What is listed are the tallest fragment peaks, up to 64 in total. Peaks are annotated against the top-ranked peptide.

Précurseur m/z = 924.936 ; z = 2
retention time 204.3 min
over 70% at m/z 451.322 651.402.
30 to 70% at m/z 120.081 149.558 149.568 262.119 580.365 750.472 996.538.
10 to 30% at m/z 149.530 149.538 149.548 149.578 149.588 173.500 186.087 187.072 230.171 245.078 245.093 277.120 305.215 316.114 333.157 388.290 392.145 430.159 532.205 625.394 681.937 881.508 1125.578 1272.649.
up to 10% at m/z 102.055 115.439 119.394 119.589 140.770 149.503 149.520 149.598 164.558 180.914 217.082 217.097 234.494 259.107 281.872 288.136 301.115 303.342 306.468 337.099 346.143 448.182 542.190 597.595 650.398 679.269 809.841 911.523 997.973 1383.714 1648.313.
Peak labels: {"imm(E)": 102.055, "imm(F)": 120.081, "int NA": 186.087, "int AD": 187.072, "int DE-CO": 217.082, "int DE": 245.078, "b2-NH3": 245.093, "int EF-H2O": 259.107, "b2": 262.119, "int EF": 277.120, "int NAD": 301.115, "cleaved tag": 305.215, "int ADE": 316.114, "b3": 333.157, "int DMV": 346.143, "int DEF": 392.145, "int NADE": 430.159, "b4": 448.182, "y1": 451.322, "y2": 580.365, "y3": 651.402, "y4": 750.472, "y5": 881.508, "y6": 996.538, "y7": 1125.578, "y8": 1272.649}
Sequences that fit:
* FNADEFEDMVAEK[+304.2071], probability 0.99
Mods: a TMTpro tag on K13
Matched intensity: 58%
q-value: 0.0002
Stretches of unproven order: F1-N2

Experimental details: This one is from Mus musculus. Proteins were proteolysed with trypsin. MS/MS on Orbitrap Fusion, fragmentation by HCD.